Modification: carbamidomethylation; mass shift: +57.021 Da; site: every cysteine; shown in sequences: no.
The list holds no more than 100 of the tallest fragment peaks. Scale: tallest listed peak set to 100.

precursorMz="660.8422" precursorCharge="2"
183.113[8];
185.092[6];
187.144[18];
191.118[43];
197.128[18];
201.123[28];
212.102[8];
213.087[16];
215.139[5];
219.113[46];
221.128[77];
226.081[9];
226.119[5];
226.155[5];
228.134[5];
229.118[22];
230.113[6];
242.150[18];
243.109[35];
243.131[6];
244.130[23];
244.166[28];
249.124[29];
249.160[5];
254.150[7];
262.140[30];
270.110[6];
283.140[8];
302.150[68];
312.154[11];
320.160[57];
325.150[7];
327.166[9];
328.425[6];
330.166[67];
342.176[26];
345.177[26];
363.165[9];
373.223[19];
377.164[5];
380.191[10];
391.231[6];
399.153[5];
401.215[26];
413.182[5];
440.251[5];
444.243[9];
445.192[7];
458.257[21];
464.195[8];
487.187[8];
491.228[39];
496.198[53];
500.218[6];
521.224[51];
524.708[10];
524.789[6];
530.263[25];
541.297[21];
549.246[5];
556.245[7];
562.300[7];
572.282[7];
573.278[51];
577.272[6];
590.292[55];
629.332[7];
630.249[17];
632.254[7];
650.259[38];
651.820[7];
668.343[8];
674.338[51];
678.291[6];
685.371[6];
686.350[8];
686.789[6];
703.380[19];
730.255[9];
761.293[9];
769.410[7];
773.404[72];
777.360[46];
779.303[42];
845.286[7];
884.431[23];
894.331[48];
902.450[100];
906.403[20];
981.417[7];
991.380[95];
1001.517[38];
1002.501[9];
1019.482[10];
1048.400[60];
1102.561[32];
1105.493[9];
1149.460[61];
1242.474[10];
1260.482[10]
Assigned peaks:
902.450,y8+
773.404,y7+
302.150,b3-H2O+
330.166,y3+
320.160,b3+
674.338,y6+
219.113,b2+
191.118,a2+
1001.517,y9+
1102.561,y10+
345.177,int(TDK)
401.215,b4-H2O+
530.263,b5-H2O+
884.431,y8-H2O+
458.257,y4+
312.154,y3-H2O+
327.166,int(TDK-H2O)
444.243,int(VTDK)
445.192,int(EVTD)
629.332,b6-H2O+
440.251,y4-H2O+
Plausible peptides:
1) FATVEVTDKPVD - 99%
Modified residues: none | Molecular formula: C59H93N13O21 | Theoretical neutral mass: 1319.6609 Da | Bond coverage: 7 of 11 | Source protein: Heme-binding protein 1 (HEBP1, Q9NRV9) | Residues: 41-52 | Precursor neutral mass: 1319.670 Da

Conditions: The sample material stems from Homo sapiens. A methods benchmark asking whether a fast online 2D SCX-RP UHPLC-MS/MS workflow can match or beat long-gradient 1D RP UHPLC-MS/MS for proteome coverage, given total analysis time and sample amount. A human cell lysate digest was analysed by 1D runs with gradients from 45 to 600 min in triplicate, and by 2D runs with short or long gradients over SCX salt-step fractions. Sample details: run type: fraction series; material: cell lysate tryptic digest; method: 2D SCX-RP UHPLC-MS/MS, long gradients; fraction: SCX 10 mM salt step. The technique used to fragment the peptides was HCD.